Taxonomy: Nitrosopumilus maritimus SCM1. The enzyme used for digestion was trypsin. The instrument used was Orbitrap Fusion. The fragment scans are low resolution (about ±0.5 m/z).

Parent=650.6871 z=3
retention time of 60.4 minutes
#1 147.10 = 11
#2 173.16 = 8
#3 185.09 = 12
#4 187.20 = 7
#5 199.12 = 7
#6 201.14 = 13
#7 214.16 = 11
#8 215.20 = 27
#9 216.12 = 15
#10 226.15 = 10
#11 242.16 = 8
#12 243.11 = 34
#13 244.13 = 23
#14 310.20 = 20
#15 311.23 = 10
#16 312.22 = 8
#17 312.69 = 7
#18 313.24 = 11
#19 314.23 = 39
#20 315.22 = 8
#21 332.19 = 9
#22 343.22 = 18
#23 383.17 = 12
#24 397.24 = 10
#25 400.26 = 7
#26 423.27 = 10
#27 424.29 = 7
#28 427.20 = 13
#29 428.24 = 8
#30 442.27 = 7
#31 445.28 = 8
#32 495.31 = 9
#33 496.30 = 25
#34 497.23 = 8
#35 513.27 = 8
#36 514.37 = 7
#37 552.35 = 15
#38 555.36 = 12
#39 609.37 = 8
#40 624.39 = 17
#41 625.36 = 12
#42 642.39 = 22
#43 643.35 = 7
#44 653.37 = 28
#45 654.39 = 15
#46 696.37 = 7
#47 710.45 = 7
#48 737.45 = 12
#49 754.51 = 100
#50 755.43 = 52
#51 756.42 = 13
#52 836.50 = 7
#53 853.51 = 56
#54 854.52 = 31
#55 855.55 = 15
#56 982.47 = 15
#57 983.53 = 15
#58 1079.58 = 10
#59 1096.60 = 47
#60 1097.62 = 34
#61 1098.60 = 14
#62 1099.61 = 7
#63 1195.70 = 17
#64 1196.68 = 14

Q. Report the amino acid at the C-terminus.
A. That is lysine (K).

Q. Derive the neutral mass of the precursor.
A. 1949.039 Da, where the mass equals 3 times (m/z − 1.00728).

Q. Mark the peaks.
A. {"y(1)+": 147.10, "a(2)+": 215.20, "b(2)+": 243.11, "y(2)+": 310.20, "b(3)+": 314.23, "y(3)+": 423.27, "b(4)+": 427.20, "y(4)+": 552.35, "b(5)+": 555.36, "b(6)-H2O+": 624.39, "b(6)+": 642.39, "b(6)+ 13C": 643.35, "y(5)+": 653.37, "y(5)+ 13C": 654.39, "b(7)-H2O+ or y(6)-NH3+": 737.45, "y(6)+": 754.51, "y(7)+": 853.51, "y(8)+": 982.47, "b(10)-H2O+ or y(9)-NH3+": 1079.58, "y(9)+": 1096.60, "y(10)+": 1195.70}

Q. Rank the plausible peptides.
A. LEALQSIVNEVTTELYK
Reliability: confident
Next best: none found

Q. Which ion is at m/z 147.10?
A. mz=147.10; ion=y(1)+; description=the last residue (K), charge 1+

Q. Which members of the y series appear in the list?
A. y1, y2, y3, y4, y5, y6, y7, y8, y9 and y10.

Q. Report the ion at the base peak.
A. m/z 754.51 is labelled y(6)+, which refers to the last 6 residues (TTELYK), charge 1+.

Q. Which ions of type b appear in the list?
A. b2, b3, b4, b5 and b6.